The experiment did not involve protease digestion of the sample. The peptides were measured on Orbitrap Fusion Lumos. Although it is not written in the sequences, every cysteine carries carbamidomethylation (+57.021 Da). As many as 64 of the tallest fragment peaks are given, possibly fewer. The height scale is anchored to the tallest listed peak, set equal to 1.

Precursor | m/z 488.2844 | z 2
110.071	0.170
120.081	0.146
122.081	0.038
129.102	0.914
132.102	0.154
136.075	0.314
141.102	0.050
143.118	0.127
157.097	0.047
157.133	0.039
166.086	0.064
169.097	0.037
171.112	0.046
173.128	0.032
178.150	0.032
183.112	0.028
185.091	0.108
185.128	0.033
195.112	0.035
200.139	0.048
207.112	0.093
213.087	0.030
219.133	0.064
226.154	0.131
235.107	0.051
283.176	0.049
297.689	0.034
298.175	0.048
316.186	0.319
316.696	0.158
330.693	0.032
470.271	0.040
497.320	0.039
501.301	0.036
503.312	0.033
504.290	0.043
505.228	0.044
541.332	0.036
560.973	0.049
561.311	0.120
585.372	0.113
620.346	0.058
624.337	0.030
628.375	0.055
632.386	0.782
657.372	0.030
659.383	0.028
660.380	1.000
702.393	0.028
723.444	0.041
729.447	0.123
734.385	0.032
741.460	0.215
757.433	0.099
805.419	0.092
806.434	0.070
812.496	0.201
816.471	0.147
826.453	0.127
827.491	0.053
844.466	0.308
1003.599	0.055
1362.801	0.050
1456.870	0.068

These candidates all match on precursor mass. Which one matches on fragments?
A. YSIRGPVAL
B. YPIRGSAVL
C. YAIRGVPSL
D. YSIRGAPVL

C, peptide YAIRGVPSL. Compare the matched b and y ions: 3 for A, 3 for B, 13 for C and 3 for D.

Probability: 99%
What each peak is: 129.102 [int GV-CO]; 132.102 [y1+]; 136.075 [immonium Y]; 157.097 [int GV]; 157.133 [int AI-CO]; 185.091 [int PS]; 185.128 [int AI]; 207.112 [a2+]; 219.133 [y2+]; 235.107 [b2+]; 298.175 [y3-H2O+]; 316.186 [y3+]; 330.693 [b6++]; 504.290 [b4+]; 561.311 [b5+]; 628.375 [y6+]; 632.386 [a6+]; 660.380 [b6+]; 723.444 [y7-H2O+]; 741.460 [y7+]; 757.433 [b7+]; 812.496 [y8+]; 816.471 [a8+]; 826.453 [b8-H2O+]; 844.466 [b8+]